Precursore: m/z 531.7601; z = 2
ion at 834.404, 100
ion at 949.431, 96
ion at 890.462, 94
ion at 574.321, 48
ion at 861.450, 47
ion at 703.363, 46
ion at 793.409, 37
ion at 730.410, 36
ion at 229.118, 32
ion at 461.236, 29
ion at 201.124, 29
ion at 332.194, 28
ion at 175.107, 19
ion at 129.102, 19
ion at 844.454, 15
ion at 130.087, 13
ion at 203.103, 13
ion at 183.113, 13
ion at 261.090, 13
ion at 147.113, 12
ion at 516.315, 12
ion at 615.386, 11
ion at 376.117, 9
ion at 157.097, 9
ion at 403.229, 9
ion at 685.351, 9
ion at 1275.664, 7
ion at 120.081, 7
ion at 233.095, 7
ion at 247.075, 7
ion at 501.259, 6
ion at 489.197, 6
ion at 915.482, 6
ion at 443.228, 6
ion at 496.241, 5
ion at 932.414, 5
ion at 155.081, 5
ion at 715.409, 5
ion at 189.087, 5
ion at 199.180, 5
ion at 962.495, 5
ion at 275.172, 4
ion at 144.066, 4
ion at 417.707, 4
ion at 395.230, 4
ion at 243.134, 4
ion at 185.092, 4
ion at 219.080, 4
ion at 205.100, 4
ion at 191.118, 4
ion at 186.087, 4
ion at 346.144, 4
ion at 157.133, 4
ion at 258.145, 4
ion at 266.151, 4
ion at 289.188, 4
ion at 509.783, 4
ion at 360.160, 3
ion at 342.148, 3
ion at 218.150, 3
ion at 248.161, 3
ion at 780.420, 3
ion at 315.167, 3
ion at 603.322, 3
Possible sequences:
- LDMEIEGQK [99%]
Formula: C44H75N11O17S; Error: -0.6 ppm; Matched intensity: 56%; Cleavages seen: 8 of 8; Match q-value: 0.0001
Peaks accounted for: y1-H2O (129.10), y1-NH3 (130.09), y1 (147.11), internal GQ (186.09), a2 (201.12), internal DM-CO (219.08), b2 (229.12), internal ME-CO (233.10), internal EI (243.13), internal DM (247.08), y2-NH3 (258.15), internal ME (261.09), y2 (275.17), y3-NH3 (315.17), y3 (332.19), b3-H2O (342.15), b3 (360.16), internal DME (376.12), y7^2 (417.71), y4-H2O (443.23), y4 (461.24), b4 (489.20), y5 (574.32), y6-H2O (685.35), y6 (703.36), y7 (834.40), y8 (949.43)

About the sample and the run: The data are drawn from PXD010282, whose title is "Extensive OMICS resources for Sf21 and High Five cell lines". Species in the dataset: Spodoptera frugiperda and Trichoplusia ni. The sample: strain: High Five; material: cells; extract: tryptic peptides, high pH reversed-phase prefractionated; method: MaxQuant Andromeda peak list, HCD FTMS. Proteins were proteolysed with trypsin. Peaks come from MaxQuant's processed lists, in which most multiply charged fragments are given as 1+.